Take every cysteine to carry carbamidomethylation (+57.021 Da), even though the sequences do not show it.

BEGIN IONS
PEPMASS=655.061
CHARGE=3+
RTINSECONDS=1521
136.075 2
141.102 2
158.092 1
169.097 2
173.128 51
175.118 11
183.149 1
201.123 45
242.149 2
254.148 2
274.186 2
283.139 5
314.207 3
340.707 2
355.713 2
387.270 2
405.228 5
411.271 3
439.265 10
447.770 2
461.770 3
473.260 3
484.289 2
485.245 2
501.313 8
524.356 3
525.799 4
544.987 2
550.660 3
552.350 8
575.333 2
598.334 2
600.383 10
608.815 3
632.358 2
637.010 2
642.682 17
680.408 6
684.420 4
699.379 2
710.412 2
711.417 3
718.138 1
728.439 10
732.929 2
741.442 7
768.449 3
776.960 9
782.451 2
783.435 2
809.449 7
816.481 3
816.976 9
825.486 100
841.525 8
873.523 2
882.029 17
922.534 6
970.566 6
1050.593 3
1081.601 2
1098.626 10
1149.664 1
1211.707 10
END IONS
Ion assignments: 175.12: y1+, 274.19: y2+, 387.27: y3+, 501.31: y4+, 600.38: y5+, 728.44: y6+, 841.53: y7+, 970.57: y8+, 1098.63: y9+, 1211.71: y10+, 684.42: y11++, 741.44: y12++, 776.96: y13++, 825.49: y14++, 550.66: y14+++, 882.03: y15++, 201.12: b2+, 314.21: b3+, 158.09: y1-NH3+, 484.29: y4-NH3+, 711.42: y6-NH3+, 1081.60: y9-NH3+, 732.93: y12-NH3++, 768.45: y13-NH3++, 816.48: y14-H2O++, 816.98: y14-NH3++, 873.52: y15-NH3++, 173.13: a2+, 141.10: int. PA-CO, 169.10: int. PA, 242.15: int. LQ, 283.14: int. PAN, 439.27: int. PANK[Dimethyl], 552.35: int. PANK[Dimethyl]L, 680.41: int. PANK[Dimethyl]LQ
Putative peptide: TVIPANK[Dimethyl]LQELQVNLVR
Conf.: probable, 90%
Modifications: dimethylation on K7 | Monoisotopic mass: 1962.1626 Da | Explained intensity: 80% | Observed mass: 1962.161 Da

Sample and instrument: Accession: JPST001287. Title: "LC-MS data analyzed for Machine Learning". Source organism: Mus musculus. Method study using machine learning to classify true peptide chromatographic peaks versus noise in LC-MS/MS data. Tryptic digests of a single mouse liver were analysed unlabelled for algorithm training and evaluation, and as a 1:1 mixture of light and heavy dimethyl-labelled peptides for a quantitative test. Sample conditions: strain: C57BL/6; material: liver; health: healthy adult male; extract: tryptic and Lys-C peptides; mix: light and heavy dimethyl-labelled liver digest 1:1. Digested with trypsin. Mass spectrometer: Q Exactive.